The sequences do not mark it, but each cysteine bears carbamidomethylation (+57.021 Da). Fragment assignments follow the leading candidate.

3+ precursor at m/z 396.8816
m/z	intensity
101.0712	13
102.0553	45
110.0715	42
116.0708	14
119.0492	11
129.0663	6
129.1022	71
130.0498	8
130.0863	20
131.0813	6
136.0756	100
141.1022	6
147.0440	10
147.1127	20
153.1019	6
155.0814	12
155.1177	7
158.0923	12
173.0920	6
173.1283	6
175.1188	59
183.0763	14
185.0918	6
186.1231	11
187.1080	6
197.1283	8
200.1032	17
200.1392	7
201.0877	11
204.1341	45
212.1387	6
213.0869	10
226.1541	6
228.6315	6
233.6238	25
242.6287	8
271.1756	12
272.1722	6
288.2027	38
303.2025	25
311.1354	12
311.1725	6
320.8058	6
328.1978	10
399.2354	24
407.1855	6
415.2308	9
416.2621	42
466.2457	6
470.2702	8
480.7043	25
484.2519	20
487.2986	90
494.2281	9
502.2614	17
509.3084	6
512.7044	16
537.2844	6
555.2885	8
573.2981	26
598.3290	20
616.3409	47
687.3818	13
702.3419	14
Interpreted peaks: [(175.1188, "y1"), (288.2027, "y2"), (416.2621, "y3"), (487.2986, "y4"), (616.3409, "y5"), (687.3818, "y6"), (200.1392, "b2"), (328.1978, "b3"), (415.2308, "b4"), (502.2614, "b5"), (573.2981, "b6"), (702.3419, "b7"), (158.0923, "y1-NH3"), (271.1756, "y2-NH3"), (399.2354, "y3-NH3"), (470.2702, "y4-NH3"), (598.3290, "y5-H2O"), (311.1725, "b3-NH3"), (484.2519, "b5-H2O"), (242.6287, "b5-H2O 2+"), (555.2885, "b6-H2O"), (173.0920, "AE-CO internal"), (183.0763, "AE-H2O internal"), (200.1032, "AQ internal"), (201.0877, "AE internal"), (101.0712, "immonium Q"), (102.0553, "immonium E")]
Best candidate: KAQSSAEAQLR, 99%
PTMs: none; Elemental formula: C48H85N17O18; Monoisotopic mass: 1187.6258 Da; Explained intensity: 50%; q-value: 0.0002; From protein: V-type proton ATPase subunit a (LOC107799704, A0A1S4AP74); Location: 149-159

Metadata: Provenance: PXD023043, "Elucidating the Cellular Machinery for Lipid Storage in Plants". Species of origin: Nicotiana benthamiana. Recorded for this sample: material: leaf GFP affinity capture eluate; extract: GFP-Trap pull-down, in-gel trypsin digest. Proteins were proteolysed with trypsin. Source instrument: Q Exactive.